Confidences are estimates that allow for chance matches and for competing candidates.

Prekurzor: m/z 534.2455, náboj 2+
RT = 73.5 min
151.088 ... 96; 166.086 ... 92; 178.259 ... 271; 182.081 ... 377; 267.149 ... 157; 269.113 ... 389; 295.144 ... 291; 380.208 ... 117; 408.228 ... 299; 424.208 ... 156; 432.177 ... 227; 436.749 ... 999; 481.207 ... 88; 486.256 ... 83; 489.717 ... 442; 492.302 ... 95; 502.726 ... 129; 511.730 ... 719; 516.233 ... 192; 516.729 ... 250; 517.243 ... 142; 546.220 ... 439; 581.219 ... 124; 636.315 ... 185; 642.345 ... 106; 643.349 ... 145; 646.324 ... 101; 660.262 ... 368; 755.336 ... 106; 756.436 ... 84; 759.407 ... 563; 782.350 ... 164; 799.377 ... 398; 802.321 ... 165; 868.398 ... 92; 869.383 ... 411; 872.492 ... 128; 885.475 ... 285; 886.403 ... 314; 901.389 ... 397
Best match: FFLNGGYSY - near certain
Modifications: none
Theoretical neutral mass: 1066.4760 Da
Explained intensity: 41%
Cleavages seen: 6 of 8
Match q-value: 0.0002
Organism: Homo sapiens
Order taken from the database: none
Peak annotations: 182.081 [y1] | 269.113 [y2] | 432.177 [y3] | 546.220 [y5] | 660.262 [y6] | 295.144 [b2] | 408.228 [b3] | 636.315 [b6] | 799.377 [b7] | 886.403 [b8] | 755.336 [y7-18] | 782.350 [b7-17] | 868.398 [b8-18] | 869.383 [b8-17] | 267.149 [a2]

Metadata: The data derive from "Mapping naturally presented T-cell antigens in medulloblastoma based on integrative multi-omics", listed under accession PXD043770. The origin of the sample is Homo sapiens. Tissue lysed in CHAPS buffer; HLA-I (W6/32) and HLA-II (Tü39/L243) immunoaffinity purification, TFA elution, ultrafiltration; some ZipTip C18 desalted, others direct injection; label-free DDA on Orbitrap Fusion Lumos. Sample conditions: material: brain tumor tissue; clinical group: medulloblastoma; extract: HLA class I immunoprecipitation (W6/32). The experiment did not involve protease digestion of the sample. Recorded with CID fragmentation (instrument: Orbitrap Fusion Lumos).